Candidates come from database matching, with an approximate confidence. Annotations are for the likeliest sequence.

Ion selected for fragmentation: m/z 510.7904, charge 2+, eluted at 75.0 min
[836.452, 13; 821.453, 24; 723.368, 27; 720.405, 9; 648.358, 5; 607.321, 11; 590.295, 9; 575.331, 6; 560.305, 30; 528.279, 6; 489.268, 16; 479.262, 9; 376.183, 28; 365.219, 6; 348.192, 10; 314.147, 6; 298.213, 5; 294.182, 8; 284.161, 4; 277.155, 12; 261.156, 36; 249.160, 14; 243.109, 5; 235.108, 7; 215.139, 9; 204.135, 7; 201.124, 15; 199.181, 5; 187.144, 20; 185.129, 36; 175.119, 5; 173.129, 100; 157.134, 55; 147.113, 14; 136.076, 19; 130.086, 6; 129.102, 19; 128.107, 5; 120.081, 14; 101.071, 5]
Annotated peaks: [(129.102, "y1-H2O"), (130.086, "y1-NH3"), (136.076, "immonium Y"), (147.113, "y1"), (157.134, "a2"), (185.129, "b2"), (204.135, "y2"), (235.108, "internal YA"), (249.160, "internal LY-CO"), (261.156, "y3"), (277.155, "internal LY"), (298.213, "b3"), (348.192, "internal LYA"), (376.183, "y4"), (489.268, "y5"), (560.305, "y6"), (723.368, "y7"), (836.452, "y8")]
Suggested sequence: ALLYAIN(deam)GGK, probability 99%
Modified residues: deamidation on N7
Molecular formula: C47H77N11O14
Calculated monoisotopic mass: 1019.5651 Da
Explained intensity: 55%
Backbone bonds with an ion: 8 of 9
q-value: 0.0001
Protein's organism: Fusobacterium nucleatum
Measured neutral mass: 1019.566 Da
Residues whose order the peaks leave open: A1-L2

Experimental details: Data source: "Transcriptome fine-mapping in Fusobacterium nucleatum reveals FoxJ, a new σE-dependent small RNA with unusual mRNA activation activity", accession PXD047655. Source organism: Fusobacterium nucleatum subsp. nucleatum ATCC 23726. Conditions of this sample: strain: ATCC 23726; material: cells; genome: NZ_CP028109.1. The peptides come from proteins digested with trypsin. Peptides were fragmented with HCD and the spectra were recorded on Orbitrap Fusion.